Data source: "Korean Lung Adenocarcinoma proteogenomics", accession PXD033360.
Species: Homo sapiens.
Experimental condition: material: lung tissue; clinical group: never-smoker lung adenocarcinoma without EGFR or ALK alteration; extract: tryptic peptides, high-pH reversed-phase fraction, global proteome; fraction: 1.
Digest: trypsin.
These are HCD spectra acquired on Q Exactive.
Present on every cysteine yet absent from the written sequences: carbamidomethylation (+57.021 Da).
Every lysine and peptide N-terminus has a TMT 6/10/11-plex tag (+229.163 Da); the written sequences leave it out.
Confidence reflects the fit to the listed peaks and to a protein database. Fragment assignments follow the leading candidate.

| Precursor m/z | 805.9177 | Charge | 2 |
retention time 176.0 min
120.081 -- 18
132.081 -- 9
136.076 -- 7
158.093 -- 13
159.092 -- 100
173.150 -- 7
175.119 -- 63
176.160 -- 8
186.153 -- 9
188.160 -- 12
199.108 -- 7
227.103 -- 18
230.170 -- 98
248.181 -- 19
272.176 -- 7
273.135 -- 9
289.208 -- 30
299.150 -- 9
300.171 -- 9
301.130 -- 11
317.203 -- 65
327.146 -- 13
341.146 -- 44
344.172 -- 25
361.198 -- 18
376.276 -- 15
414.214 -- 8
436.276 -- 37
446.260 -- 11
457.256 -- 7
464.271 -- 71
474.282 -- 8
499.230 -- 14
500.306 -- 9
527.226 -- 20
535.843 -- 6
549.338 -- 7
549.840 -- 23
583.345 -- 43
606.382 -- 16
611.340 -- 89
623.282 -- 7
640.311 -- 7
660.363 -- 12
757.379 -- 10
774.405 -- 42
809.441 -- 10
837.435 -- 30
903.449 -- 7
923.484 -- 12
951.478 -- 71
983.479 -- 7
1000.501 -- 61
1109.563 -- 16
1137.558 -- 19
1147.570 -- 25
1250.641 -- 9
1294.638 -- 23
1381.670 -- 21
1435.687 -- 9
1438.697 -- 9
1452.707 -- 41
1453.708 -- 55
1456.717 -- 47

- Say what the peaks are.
  y1 +R	175.119
y2 +W	361.198
y3 +L	474.282
y4 +W	660.363
y5 +N	774.405
y6 +E	903.449
y7 +P	1000.501
y8 +F	1147.570
y9 +F	1294.638
b1 +S	317.203
b2 +F	464.271
b3 +F	611.340
b5 +PE	837.435
b6 +N	951.478
b7 +W	1137.558
b8 +L	1250.641
y1-NH3	158.093
y2-NH3	344.172
y3-NH3	457.256
y5-NH3	757.379
y7-NH3	983.479
b2-H2O	446.260
a1	289.208
a2	436.276
a3	583.345
a5	809.441
a6	923.484
a7	1109.563
internal-PE-CO	199.108
internal-PE	227.103
internal-WL-CO	272.176
internal-NW-CO	273.135
internal-WL	300.171
internal-NW	301.130
internal-PEN	341.146
internal-NWL	414.214
internal-PENW	527.226
internal-PENWL	640.311
immonium F	120.081
immonium W	159.092
tag ion	230.170

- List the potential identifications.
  {"SFFPENWLWR": "99%"}

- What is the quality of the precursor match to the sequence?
  The error is -2.2 ppm relative to the theoretical m/z of 805.9195.

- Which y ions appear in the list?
  y1, y2, y3, y4, y5, y6, y7, y8 and y9.

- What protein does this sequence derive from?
  Complement C4-A (C4A, P0C0L4), residues 776 to 785 (shared; other genes: 1).

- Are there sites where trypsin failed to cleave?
  None were missed.